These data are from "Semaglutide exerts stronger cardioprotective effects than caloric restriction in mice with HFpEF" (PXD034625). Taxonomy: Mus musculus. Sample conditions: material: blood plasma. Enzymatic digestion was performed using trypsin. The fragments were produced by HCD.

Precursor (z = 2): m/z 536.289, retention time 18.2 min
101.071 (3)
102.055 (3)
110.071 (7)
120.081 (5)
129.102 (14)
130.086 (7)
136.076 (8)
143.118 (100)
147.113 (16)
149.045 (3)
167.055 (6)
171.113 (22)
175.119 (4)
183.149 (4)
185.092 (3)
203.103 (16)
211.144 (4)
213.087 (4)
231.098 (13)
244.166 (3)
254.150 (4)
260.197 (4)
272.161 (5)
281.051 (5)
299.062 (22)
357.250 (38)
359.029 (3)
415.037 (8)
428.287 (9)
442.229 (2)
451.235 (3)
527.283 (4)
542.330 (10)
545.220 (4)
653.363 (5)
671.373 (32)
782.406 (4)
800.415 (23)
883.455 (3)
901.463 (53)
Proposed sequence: GITEENAPLK [0.99]
Theoretical neutral mass: 1070.5608 Da; Intensity explained: 83%; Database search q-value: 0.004; Measured neutral mass: 1070.563 Da; Termini: one end was not made by the enzyme
Assigned peaks:
- immonium E, 102.055
- y1-H2O, 129.102
- y1-NH3, 130.086
- a2, 143.118
- y1, 147.113
- b2, 171.113
- PL-CO internal, 183.149
- TE-CO internal, 203.103
- PL internal, 211.144
- TE-H2O internal, 213.087
- TE internal, 231.098
- a3, 244.166
- b3-H2O, 254.150
- y2, 260.197
- b3, 272.161
- y3, 357.250
- y4, 428.287
- y8-H2O++, 442.229
- y8++, 451.235
- prec-H2O++, 527.283
- y5, 542.330
- y6-H2O, 653.363
- y6, 671.373
- y7-H2O, 782.406
- y7, 800.415
- y8-H2O, 883.455
- y8, 901.463